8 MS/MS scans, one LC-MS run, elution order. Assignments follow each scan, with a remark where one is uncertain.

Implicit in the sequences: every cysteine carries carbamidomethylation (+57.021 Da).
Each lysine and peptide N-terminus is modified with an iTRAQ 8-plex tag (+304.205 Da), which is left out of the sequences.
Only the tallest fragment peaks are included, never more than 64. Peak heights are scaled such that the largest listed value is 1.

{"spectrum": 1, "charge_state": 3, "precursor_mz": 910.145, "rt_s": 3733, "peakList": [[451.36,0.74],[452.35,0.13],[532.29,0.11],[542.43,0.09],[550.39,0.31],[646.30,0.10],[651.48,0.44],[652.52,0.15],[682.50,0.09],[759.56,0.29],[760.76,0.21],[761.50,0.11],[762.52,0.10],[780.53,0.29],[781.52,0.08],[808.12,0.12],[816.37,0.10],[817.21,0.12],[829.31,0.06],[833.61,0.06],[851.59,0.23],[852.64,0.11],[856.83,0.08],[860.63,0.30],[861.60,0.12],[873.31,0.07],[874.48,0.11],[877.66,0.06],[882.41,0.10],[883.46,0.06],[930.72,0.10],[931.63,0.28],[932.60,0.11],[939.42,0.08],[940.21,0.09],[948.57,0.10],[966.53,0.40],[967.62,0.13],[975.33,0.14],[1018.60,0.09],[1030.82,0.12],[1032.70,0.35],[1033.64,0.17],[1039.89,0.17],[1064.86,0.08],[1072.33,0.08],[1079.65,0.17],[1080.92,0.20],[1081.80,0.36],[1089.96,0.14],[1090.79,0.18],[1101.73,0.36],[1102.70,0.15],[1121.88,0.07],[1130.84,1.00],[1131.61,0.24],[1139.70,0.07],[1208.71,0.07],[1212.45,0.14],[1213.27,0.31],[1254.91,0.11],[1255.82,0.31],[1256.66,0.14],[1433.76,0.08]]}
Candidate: GGINLTATCP[Oxidation]QSELDAETVK - 70%; alternatively something else - 30%
Fragment ions: y1 = 451.36 | y1 M+1 = 452.35 | y2 = 550.39 | b4 = 646.30 | y3 = 651.48 | y3 M+1 = 652.52 | b5 = 759.56 | y4 = 780.53 | y4 M+1 = 781.52 | y5-H2O = 833.61 | y5 = 851.59 | y5 M+1 = 852.64 | b6 = 860.63 | b6 M+1 = 861.60 | b15-H2O 2+ = 930.72 | b7 = 931.63 | b7 M+1 = 932.60 | b15 2+ = 939.42 | y6-H2O = 948.57 | y6 = 966.53 | y6 M+1 = 967.62 | b16 2+ = 975.33 | b8 = 1032.70 | b8 M+1 = 1033.64 | b17 2+ = 1039.89 | y7 = 1079.65 | b19-H2O 2+ = 1130.84 | b19 2+ = 1139.70 | y8 = 1208.71 | b11 = 1433.76

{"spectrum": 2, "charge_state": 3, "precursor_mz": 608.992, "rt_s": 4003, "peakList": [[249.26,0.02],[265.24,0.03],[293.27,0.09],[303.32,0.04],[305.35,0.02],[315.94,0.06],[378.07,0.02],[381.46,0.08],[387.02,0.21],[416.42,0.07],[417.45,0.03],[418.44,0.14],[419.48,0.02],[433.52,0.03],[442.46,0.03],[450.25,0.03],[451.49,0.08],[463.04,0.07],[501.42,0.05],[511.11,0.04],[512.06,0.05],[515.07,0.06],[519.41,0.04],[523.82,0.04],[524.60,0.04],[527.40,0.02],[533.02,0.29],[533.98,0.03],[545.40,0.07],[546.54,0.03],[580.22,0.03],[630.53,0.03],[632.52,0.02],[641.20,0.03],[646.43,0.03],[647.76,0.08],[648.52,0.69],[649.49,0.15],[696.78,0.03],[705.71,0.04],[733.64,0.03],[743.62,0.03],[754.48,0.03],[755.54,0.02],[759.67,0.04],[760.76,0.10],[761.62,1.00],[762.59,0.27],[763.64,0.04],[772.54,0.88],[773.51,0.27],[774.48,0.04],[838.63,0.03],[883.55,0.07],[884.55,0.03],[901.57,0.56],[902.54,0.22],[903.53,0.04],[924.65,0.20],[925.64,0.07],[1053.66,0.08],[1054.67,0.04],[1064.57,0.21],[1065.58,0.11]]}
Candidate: ITEIYEGT[Dehydrated]SEIQR - 70%; alternatively ITEIYEGTS[Dehydrated]EIQR - 10%; alternatively something else - 20%
The doubt is over which residue is modified.
Fragment ions for the first candidate: y2 = 303.32 | y7 2+ = 387.02 | y3 = 416.42 | y3 M+1 = 417.45 | b1 = 418.44 | b1 M+1 = 419.48 | y8 2+ = 451.49 | b2-H2O = 501.42 | b2 = 519.41 | y9 2+ = 533.02 | y4 = 545.40 | y4 M+1 = 546.54 | b3-H2O = 630.53 | y5 = 632.52 | b3 = 648.52 | b3 M+1 = 649.49 | b4-H2O = 743.62 | y7-H2O = 754.48 | b4 = 761.62 | b4 M+1 = 762.59 | y7 = 772.54 | y7 M+1 = 773.51 | y8-H2O = 883.55 | y8 = 901.57 | y8 M+1 = 902.54 | b5 = 924.65 | b5 M+1 = 925.64 | b6 = 1053.66 | b6 M+1 = 1054.67 | y9 = 1064.57 | y9 M+1 = 1065.58

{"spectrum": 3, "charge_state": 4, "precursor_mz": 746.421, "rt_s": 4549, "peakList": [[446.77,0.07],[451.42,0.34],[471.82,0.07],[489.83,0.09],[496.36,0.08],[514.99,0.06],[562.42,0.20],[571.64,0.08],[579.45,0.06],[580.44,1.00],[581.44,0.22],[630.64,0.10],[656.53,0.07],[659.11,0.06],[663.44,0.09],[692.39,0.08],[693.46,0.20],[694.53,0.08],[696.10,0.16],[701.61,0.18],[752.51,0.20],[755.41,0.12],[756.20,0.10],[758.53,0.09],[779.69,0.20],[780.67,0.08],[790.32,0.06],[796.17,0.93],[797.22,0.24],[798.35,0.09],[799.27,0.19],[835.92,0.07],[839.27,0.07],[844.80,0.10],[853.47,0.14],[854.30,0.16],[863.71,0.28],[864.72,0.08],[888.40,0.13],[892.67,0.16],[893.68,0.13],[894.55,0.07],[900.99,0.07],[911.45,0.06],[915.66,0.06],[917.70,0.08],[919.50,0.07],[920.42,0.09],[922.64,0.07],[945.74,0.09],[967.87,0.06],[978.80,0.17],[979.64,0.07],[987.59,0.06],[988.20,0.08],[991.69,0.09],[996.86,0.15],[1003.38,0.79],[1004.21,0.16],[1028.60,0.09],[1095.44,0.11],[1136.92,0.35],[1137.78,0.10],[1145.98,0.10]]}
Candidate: TP[Oxidation]FLLVGTQIDLRDDPSTIEK - 70%; alternatively something else - 30%
Fragment ions: y1 = 451.42 | y2-H2O = 562.42 | y2 = 580.44 | y2 M+1 = 581.44 | y3 = 693.46 | y3 M+1 = 694.53 | b10 2+ = 696.10 | b4 = 779.69 | b4 M+1 = 780.67 | y12 2+ = 853.47 | b13 2+ = 888.40 | b5 = 892.67 | y13 2+ = 917.70 | b14 2+ = 945.74 | y6 = 978.80 | y6 M+1 = 979.64 | b6 = 991.69 | y15 2+ = 996.86 | b15 2+ = 1003.38 | b17 2+ = 1095.44 | b18-H2O 2+ = 1136.92 | b18 2+ = 1145.98

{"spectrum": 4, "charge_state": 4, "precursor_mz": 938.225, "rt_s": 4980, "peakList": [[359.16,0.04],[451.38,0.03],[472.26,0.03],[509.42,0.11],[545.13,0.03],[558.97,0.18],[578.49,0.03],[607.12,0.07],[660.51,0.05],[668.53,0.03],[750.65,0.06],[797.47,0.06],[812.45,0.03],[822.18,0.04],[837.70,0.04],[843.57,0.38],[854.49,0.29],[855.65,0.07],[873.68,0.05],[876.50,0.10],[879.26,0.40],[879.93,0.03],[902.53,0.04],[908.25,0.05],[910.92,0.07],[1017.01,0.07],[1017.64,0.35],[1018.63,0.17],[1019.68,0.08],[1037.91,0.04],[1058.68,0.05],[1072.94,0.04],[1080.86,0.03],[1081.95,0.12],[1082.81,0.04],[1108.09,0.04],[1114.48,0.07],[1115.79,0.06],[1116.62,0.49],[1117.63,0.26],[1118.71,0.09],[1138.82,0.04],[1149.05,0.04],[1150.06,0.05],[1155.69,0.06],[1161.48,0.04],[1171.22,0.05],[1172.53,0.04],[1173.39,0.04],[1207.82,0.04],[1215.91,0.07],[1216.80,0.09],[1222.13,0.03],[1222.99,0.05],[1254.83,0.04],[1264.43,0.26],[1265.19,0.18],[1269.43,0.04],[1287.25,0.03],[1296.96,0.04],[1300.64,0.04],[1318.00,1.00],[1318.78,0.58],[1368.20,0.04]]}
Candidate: SYIEGYVPSQADVAVFEAISGP[Oxidation]PPADLCHALR - 15%; alternatively SYIEGYVPSQADVAVFEAISGPP[Oxidation]PADLCHALR - 10%; alternatively SYIEGYVPSQADVAVFEAISGPPP[Oxidation]ADLCHALR - 10%; alternatively SYIEGYVPSQADVAVFEAISGPPPADLCH[Oxidation]ALR - 5%; alternatively something else - 60%
The doubt is over which residue is modified.
Fragment ions for the first candidate: y3 = 359.16 | b6 2+ = 509.42 | b7 2+ = 558.97 | b3 = 668.53 | b4 = 797.47 | b5 = 854.49 | b5 M+1 = 855.65 | y25 3+ = 879.26 | b6 = 1017.64 | b6 M+1 = 1018.63 | b7 = 1116.62 | b7 M+1 = 1117.63 | y24 2+ = 1269.43 | b9 = 1300.64 | y25 2+ = 1318.00

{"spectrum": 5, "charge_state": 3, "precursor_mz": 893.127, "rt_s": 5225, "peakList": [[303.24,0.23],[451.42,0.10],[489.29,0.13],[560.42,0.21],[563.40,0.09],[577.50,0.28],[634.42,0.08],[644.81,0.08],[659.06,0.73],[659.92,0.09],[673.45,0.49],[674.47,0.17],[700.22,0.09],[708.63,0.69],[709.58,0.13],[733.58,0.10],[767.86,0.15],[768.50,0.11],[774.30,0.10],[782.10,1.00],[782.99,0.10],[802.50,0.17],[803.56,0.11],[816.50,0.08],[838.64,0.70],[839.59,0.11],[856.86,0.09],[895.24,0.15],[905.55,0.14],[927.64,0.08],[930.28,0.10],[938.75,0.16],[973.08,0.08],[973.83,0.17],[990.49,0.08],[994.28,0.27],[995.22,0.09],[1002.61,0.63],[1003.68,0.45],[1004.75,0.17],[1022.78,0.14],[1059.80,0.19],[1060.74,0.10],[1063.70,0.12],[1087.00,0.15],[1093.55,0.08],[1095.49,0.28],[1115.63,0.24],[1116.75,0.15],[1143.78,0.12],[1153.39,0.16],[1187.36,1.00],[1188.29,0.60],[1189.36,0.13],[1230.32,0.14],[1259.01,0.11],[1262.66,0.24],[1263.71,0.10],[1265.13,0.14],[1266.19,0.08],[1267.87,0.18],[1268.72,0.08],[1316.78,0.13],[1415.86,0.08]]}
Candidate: SNQVTAPEYVFLISELAGEQR plus a sodium ion in place of a proton (+21.982 Da), site not determined - 90%
Fragment ions: y2 = 303.24 | y4 = 489.29 | y5 = 560.42 | b8 2+ = 577.50 | b3 = 634.42 | b9 2+ = 659.06 | y6 = 673.45 | y6 M+1 = 674.47 | b10 2+ = 708.63 | b4 = 733.58 | b11 2+ = 782.10 | y7 = 802.50 | y7 M+1 = 803.56 | b5-H2O = 816.50 | y14 2+ or b12 2+ = 838.64 | b13 2+ = 895.24 | b6 = 905.55 | b14 2+ = 938.75 | y17 2+ = 973.08 | b15-H2O 2+ = 994.28 | y9 or b7 = 1002.61 | y18 2+ = 1022.78 | b16 2+ = 1059.80 | y10 = 1115.63 | y10 M+1 = 1116.75 | y20 2+ = 1143.78 | y11 = 1262.66 | y11 M+1 = 1263.71 | b9 = 1316.78 | b10 = 1415.86

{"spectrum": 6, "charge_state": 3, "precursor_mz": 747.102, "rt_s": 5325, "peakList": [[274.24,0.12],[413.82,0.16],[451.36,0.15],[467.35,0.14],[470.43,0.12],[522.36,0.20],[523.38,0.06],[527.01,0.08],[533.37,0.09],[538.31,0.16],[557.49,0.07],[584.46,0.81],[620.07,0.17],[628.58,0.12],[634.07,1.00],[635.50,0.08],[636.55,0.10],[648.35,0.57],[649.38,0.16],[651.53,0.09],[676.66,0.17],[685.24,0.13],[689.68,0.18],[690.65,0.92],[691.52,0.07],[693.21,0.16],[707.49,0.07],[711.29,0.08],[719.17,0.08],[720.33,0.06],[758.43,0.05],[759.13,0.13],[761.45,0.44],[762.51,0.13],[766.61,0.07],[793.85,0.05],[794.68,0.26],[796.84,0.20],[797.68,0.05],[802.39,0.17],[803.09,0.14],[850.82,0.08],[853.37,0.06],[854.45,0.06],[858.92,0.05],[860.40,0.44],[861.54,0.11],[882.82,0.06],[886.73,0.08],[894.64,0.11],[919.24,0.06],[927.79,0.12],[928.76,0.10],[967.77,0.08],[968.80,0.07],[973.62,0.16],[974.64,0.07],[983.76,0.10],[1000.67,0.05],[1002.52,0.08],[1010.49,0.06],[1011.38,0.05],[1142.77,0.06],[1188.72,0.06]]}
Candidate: ISAIHILDVLVLN[Deamidated]GSDVR - 95%
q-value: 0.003 | Order taken from the database: I1-H5, S15-D16, V17-R18
Fragment ions: y2 = 274.24 | b5 2+ = 413.82 | b6 2+ = 470.43 | b7 2+ = 527.01 | y5 = 533.37 | b8 2+ = 584.46 | b9 2+ = 634.07 | y6 = 648.35 | y6 M+1 = 649.38 | b10 2+ = 690.65 | y13 2+ = 707.49 | y7 = 761.45 | y7 M+1 = 762.51 | b12 2+ = 796.84 | y8 = 860.40 | y8 M+1 = 861.54 | b14 2+ = 882.82 | y9 = 973.62 | b16 2+ = 983.76

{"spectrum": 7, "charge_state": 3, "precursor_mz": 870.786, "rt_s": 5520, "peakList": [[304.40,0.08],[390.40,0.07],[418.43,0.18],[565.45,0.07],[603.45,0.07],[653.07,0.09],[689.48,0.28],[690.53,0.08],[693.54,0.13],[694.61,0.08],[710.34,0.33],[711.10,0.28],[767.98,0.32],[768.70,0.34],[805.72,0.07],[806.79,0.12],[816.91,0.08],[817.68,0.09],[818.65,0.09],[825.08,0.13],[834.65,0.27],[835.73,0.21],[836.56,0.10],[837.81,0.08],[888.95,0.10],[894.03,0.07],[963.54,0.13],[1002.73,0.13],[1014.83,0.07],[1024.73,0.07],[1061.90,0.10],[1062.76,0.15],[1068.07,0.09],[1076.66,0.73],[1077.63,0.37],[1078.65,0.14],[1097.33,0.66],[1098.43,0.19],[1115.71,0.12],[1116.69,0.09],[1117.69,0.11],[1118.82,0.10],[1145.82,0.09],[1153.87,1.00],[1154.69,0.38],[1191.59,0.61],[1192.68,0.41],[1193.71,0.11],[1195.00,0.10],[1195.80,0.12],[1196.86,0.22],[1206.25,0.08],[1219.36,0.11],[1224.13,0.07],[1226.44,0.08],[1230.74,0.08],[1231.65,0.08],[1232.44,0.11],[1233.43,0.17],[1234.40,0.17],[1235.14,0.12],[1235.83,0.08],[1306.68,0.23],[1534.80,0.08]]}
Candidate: LFQLNREVDDLEQW[Dioxidation]IAER - 90%
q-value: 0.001 | Order taken from the database: L4-R6, Q13-A16, E17-R18
Fragment ions: y2 = 304.40 | a1 = 390.40 | b1 = 418.43 | b2 = 565.45 | b7 2+ = 603.45 | b8 2+ = 653.07 | y5-NH3 = 689.48 | y5-NH3 M+1 = 690.53 | b3 = 693.54 | b3 M+1 = 694.61 | b9 2+ = 710.34 | y12 2+ or b10 2+ = 767.98 | y6 = 834.65 | b12 2+ = 888.95 | y14-H2O 2+ = 894.03 | y7 = 963.54 | y16-H2O 2+ = 1014.83 | y8 = 1076.66 | y8 M+1 = 1077.63 | y17 2+ = 1097.33 | b16 2+ = 1153.87 | y9 = 1191.59 | y9 M+1 = 1192.68 | y10 = 1306.68 | y12 = 1534.80

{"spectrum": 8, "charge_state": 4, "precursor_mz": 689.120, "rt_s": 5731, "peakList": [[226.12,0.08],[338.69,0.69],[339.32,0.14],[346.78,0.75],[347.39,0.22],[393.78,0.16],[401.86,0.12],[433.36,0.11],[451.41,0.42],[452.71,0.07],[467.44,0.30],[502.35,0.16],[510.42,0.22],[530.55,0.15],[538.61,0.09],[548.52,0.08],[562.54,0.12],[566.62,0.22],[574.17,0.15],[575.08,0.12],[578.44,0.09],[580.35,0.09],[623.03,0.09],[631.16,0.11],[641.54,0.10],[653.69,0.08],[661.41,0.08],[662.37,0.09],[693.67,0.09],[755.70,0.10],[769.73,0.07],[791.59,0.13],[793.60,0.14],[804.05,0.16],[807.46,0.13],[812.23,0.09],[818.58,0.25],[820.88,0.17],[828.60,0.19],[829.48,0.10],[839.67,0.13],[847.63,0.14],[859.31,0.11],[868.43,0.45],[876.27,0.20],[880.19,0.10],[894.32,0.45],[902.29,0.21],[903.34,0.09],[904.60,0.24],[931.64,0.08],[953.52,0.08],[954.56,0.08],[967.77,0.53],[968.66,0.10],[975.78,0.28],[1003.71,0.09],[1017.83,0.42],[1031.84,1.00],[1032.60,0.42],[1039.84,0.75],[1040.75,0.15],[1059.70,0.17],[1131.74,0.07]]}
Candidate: ELDELVGAIEEH[Oxidation]FFQPQK - 55%; alternatively ELDELVGAIEEHFFQP[Oxidation]QK - 15%; alternatively something else - 30%
The doubt is over which residue is modified.
Fragment ions for the first candidate: y1 2+ = 226.12 | y3 2+ = 338.69 | y1-H2O = 433.36 | y1 = 451.41 | b9 2+ = 623.03 | b3 = 662.37 | y9 2+ = 755.70 | b4 = 791.59 | y10 2+ = 812.23 | b12 2+ = 828.60 | y11 2+ = 847.63 | y12 2+ = 876.27 | b13 2+ = 902.29 | b5 = 904.60 | b14 2+ = 975.78 | b6 = 1003.71 | b15 2+ = 1039.84 | b8 = 1131.74

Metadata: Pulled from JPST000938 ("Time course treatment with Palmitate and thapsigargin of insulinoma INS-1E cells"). The material is from Rattus rattus. Protein digestion was performed with trypsin. Mass spectrometer LTQ Orbitrap Velos, fragmentation CID. Fragment m/z values are accurate only to about 0.5.